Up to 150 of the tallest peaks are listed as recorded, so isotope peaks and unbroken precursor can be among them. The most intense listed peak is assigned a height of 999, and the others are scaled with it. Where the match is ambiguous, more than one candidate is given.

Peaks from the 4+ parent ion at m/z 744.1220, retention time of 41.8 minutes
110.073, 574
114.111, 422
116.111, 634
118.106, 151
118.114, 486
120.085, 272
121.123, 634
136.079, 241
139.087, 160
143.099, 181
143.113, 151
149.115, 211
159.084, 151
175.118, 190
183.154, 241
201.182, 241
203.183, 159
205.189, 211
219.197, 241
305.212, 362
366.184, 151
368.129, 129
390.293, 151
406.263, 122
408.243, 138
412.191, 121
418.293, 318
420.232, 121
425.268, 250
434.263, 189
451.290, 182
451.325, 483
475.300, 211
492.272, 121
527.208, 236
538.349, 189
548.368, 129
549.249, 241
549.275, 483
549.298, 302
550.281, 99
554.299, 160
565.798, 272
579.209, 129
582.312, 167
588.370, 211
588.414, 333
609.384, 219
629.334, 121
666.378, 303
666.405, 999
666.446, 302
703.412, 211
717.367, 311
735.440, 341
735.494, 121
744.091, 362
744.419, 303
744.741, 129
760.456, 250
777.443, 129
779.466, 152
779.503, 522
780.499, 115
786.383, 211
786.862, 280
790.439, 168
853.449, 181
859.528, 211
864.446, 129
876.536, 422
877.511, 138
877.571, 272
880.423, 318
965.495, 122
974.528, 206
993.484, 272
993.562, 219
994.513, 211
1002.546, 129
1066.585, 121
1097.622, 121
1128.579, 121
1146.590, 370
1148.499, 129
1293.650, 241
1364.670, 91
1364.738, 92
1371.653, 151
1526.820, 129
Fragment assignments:
* 175.118 = y1 +R
* 425.268 = y3 +HL
* 538.349 = y4 +I
* 609.384 = y5 +A
* 666.405 = y6 +G
* 779.503 = y7 +L
* 876.536 = y8 +P
* 434.263 = b1 +[+304.2054]-E
* 549.275 = b2 +D
* 717.367 = b4 +PA
* 880.423 = b5 +Y
* 565.798 = b7++ +LH
* 1293.650 = b8 +Y
* 786.383 = b10++ +YD
* 408.243 = y3-NH3
* 859.528 = y8-NH3
* 974.528 = y9-NH3
* 406.263 = a1
* 527.208 = int PAGGED
* 110.073 = immonium H
* 305.212 = cleaved tag
* 114.111 = tag reporter
* 116.111 = tag reporter
* 118.106 = tag reporter
* 118.114 = tag reporter
* 550.281 = b2 isotope
What it could be:
- [+304.2054]-EDPAYLHYYDPAGGEDPLGAIHLR (prob. 99%)
Molecular formula: C128[13C]7H197N34[15N]O41
Monoisotopic mass: 2972.4611 Da
Error: -0.8 ppm
Matched intensity: 39%
Organism: Felis catus
Order taken from the database: P3-A4, L6-H7, Y9-D10, P11-D16, H22-L23

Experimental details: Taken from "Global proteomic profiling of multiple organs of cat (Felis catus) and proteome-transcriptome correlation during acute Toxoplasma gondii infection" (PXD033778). This sample is of Felis catus origin. Conditions of this sample: time: 7 days post-infection. Digestion was done with trypsin. Tandem mass spectra were obtained on TripleTOF 5600.